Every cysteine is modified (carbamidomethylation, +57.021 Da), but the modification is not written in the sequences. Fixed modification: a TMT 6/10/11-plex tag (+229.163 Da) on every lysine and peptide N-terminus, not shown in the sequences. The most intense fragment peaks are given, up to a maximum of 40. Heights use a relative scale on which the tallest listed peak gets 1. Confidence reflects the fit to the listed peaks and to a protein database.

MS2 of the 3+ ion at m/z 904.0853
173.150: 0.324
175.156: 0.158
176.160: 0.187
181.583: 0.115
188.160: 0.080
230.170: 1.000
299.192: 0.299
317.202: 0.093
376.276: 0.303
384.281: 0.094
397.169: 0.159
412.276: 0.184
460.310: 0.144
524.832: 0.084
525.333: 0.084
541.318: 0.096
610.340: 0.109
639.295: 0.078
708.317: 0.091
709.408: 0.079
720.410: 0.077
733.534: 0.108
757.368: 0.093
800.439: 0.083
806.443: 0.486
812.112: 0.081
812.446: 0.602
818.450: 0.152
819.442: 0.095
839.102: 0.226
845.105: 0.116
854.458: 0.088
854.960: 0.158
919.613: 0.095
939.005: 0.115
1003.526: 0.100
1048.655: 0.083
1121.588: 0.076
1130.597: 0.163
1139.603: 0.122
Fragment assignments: 376.276 (y1 +K), 733.534 (y2 +K), 919.613 (y3 +W), 460.310 (y3++), 1048.655 (y4 +E), 524.832 (y4++), 397.169 (b1 +S[Phospho]), 639.295 (b3 +IE), 854.458 (y10-H3PO4++), 412.276 (b2-H3PO4), 541.318 (b3-H3PO4), 708.317 (b4-H3PO4), 230.170 (intact tag), 525.333 (y4++ isotope), 854.960 (y10-H3PO4++ isotope)
Peptide call: S[Phospho]IES[Phospho]VAS[Phospho]ENFEEWKK
Posterior probability: 98%
Mods: phosphorylation on S1, phosphorylation on S4 and phosphorylation on S7
Chemical formula: C103[13C]12H182N22[15N]3O43P3
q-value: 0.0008
From protein: Uncharacterized protein (PF3D7_0714200, Q8IBV5)

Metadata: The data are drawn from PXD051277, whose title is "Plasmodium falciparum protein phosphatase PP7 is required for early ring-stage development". Origin (species): Plasmodium falciparum 3D7. Sample conditions: strain: 3D7 DiCre PP7-HA:loxP; material: schizonts (saponin-lysed parasite pellet); medium: RPMI 1640 with Albumax II in human erythrocytes; extract: SMOAC phosphopeptide enrichment, basic reversed-phase fractionation; tmt channels: vehicle (DMSO) vs rapamycin-induced PP7 disruption, 5 each; fraction: fraction 4. Protein digestion was performed with trypsin. Instrument and fragmentation method: Orbitrap Eclipse, HCD.